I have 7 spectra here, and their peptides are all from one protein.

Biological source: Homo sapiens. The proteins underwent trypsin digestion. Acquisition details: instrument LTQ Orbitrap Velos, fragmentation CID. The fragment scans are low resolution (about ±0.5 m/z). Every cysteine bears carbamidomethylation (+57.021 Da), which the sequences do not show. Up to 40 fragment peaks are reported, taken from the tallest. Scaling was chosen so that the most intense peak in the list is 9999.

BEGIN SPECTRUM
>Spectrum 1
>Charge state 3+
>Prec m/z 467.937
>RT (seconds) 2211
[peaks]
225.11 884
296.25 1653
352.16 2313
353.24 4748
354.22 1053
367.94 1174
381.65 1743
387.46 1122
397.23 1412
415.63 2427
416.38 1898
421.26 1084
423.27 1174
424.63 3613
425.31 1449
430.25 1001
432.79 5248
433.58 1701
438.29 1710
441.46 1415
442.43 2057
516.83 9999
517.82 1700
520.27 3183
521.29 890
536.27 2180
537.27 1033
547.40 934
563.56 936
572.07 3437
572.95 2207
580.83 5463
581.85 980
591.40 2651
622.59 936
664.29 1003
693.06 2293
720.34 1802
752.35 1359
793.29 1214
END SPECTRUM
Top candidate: QLQLAQEAAQK[Label:13C(6)15N(2)]R[Label:13C(6)15N(4)]
P(correct): 99%
Fragment annotation:
516.83,y9++
580.83,y10++
432.79,b8-H2O++
424.63,y7++
520.27,y4
591.40,y5
536.27,b5-H2O
720.34,y6
296.25,y5++
537.27,b5-H2O isotope
521.29,y4 isotope
225.11,b2-NH3 or y3++

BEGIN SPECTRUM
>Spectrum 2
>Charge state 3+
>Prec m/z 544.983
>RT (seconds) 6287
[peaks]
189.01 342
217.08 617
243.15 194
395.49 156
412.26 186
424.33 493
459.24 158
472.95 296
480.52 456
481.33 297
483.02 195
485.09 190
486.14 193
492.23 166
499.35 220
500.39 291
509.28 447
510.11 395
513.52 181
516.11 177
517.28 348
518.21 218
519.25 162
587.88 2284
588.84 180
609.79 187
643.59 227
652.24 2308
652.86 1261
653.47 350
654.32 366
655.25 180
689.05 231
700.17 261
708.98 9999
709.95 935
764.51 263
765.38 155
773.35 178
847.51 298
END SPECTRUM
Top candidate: SELELTLGK[Label:13C(6)15N(2)]LEQVR[Label:13C(6)15N(4)]
P(correct): 99%
Fragment annotation:
708.98,y12++
652.24,y11++
587.88,y10++
217.08,b2
424.33,y7++
654.32,y5
189.01,a2
847.51,y7
764.51,y13-H2O++
655.25,y5 isotope

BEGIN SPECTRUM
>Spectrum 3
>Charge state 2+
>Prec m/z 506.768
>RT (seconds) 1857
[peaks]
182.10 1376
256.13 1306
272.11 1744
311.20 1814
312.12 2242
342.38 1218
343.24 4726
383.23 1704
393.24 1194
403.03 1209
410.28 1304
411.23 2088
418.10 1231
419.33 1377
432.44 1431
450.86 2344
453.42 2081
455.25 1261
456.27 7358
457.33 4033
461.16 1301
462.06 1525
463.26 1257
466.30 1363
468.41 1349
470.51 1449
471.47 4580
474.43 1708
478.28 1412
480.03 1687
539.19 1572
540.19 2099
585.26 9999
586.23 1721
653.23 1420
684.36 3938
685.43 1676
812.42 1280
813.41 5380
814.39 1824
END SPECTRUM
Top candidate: QAEVELASR[Label:13C(6)15N(4)]
P(correct): 99%
Fragment annotation:
585.26,y5
456.27,y4
813.41,y7
343.24,y3
684.36,y6
312.12,b3-NH3
540.19,b5-NH3
411.23,b4-NH3
814.39,y7 isotope
311.20,b3-H2O
272.11,y2
586.23,y5 isotope
685.43,y6 isotope
539.19,b5-H2O
653.23,b6-NH3
182.10,b2-H2O
410.28,b4-H2O

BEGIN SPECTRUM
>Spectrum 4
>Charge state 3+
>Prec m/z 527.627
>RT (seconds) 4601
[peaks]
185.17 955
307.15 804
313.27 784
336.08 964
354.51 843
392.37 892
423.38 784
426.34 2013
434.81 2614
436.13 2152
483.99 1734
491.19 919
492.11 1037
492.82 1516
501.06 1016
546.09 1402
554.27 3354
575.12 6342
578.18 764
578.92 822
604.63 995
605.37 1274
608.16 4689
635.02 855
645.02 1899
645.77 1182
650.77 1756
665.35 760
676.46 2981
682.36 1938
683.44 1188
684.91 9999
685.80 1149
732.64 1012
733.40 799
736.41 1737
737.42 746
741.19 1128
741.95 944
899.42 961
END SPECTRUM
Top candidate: VIDR[Label:13C(6)15N(4)]ELYQQLQR[Label:13C(6)15N(4)]
P(correct): 99%
Fragment annotation:
684.91,y10++
554.27,y4
426.34,y3
682.36,y5
736.41,b6
605.37,b5-H2O
899.42,b7
185.17,y1 or a2
635.02,b10++
313.27,y2
423.38,y6++
578.18,b9++
665.35,y5-NH3
737.42,b6 isotope

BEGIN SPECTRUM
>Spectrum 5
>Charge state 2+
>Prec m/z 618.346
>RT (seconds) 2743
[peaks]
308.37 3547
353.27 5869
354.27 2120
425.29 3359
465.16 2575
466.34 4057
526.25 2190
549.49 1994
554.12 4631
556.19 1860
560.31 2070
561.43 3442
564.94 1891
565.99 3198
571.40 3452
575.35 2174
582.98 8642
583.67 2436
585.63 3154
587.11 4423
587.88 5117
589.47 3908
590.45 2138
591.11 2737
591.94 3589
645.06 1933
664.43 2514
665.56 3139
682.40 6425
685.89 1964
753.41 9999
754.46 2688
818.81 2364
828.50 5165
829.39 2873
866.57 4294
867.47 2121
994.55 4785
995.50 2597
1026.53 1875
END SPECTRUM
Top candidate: QLQLAQEAAQK[Label:13C(6)15N(2)]
P(correct): 99%
Fragment annotation:
753.41,y7
682.40,y6
353.27,b3-NH3
994.55,y9
554.12,y5 or y10++
866.57,y8
466.34,b4-NH3
425.29,y4
754.46,y7 isotope
995.50,y9 isotope
465.16,b4-H2O
664.43,b6-H2O
867.47,y8 isotope
354.27,y3

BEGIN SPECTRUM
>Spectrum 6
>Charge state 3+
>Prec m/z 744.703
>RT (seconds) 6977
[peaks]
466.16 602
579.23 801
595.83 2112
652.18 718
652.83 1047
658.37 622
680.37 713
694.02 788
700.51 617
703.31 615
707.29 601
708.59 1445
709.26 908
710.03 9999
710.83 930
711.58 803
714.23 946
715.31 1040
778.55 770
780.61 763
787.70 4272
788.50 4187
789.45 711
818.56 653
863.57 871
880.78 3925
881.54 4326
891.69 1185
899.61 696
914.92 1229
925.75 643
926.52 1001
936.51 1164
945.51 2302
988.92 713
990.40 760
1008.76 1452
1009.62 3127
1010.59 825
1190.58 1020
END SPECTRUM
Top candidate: VDGAEWGVDLPSVEAQLGSHR[Label:13C(6)15N(4)]
P(correct): 99%
Fragment annotation:
710.03,y13++
787.70,y15++
880.78,y16++
1009.62,y19++
945.51,y17++
595.83,y11++
936.51,y17-H2O++
652.83,y12++
715.31,b7
1190.58,y11
579.23,y5
778.55,y7
818.56,b16-H2O++
658.37,b6
466.16,y4
707.29,y6

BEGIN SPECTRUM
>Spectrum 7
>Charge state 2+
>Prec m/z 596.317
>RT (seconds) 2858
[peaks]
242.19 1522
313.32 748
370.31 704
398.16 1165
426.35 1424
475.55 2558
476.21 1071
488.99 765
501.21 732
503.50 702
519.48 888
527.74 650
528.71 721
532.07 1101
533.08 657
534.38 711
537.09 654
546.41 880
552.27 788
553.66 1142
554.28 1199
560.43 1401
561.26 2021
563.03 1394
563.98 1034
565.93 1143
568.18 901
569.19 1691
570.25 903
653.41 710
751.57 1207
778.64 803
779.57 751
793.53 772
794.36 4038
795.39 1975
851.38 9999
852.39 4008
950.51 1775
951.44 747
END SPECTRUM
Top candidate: AGLVGPEFHEK[Label:13C(6)15N(2)]
P(correct): 99%
Fragment annotation:
851.38,y7
794.36,y6
852.39,y7 isotope
795.39,y6 isotope
950.51,y8
242.19,b3
426.35,y7++
398.16,b5
568.18,y4
519.48,b10++
313.32,a4
951.44,y8 isotope
370.31,a5

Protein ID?
Plectin (PLEC, Q15149).